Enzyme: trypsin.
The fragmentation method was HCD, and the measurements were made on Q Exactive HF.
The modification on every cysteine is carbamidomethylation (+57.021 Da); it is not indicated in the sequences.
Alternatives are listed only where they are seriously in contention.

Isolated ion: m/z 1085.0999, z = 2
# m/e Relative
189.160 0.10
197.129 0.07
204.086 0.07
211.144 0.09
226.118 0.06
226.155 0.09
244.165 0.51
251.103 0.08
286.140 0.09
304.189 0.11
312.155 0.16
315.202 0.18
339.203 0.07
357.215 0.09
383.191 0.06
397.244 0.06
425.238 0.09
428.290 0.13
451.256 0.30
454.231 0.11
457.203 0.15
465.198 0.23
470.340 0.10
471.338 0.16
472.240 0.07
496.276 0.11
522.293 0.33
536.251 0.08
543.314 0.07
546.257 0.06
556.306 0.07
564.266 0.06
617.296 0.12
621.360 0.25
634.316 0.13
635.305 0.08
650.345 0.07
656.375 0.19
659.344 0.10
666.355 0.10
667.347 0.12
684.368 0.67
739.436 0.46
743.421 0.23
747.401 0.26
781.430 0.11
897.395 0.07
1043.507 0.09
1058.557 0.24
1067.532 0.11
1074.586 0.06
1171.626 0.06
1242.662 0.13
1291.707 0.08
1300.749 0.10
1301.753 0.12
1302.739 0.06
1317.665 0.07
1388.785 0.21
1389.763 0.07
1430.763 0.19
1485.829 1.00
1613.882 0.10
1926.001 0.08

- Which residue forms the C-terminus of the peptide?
  Residue: lysine (K).

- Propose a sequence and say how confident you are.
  {"KVEQAGAPPPVNEIPVDIAPK": "99%"}

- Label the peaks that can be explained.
  244.17 = y2+, 315.20 = y3+, 428.29 = y4+, 543.31 = y5+, 739.44 = y7+, 1291.71 = y12+, 1388.79 = y13+, 1485.83 = y14+, 743.42 = y14++, 1613.88 = y16+, 357.22 = b3+, 556.31 = b5+, 684.37 = b7+, 781.43 = b8+, 1074.59 = b11+, 1317.67 = b13+, 659.34 = b13++, 1430.76 = b14+, 1926.00 = b19+, 226.16 = y2-H2O+, 211.14 = b2-NH3+, 339.20 = b3-H2O+, 666.36 = b7-H2O+, 667.35 = b7-NH3+, 1171.63 = b12-NH3+, 650.35 = b13-H2O++, 656.38 = a7+, 197.13 = int. PV, 226.12 = int. GAP, 312.16 = int. PVD, 425.24 = int. IPVD, 454.23 = int. NEIP, 496.28 = int. PVDIA, 634.32 = int. PPPVNE

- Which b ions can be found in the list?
  b3, b5, b7, b8, b11, b13, b14 and b19.

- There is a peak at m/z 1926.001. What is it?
  Identity of m/z 1926.001: b19+ - the first 19 residues (KVEQAGAPPPVNEIPVDIA), charge 1+.